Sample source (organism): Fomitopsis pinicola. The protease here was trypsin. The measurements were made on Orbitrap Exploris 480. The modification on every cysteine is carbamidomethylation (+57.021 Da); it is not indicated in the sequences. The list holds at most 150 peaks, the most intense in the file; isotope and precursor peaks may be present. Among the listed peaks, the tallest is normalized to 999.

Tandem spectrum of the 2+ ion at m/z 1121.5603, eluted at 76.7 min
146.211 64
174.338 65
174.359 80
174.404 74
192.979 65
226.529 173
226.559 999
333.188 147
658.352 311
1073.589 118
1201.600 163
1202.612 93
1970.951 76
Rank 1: LWYSGAYTVQTNTVPLDTGR, 60%; other, 40%
Peak annotations:
  333.188 y3 +TGR
  658.352 y6 +PLD
  1201.600 y11
  1202.612 y11 13C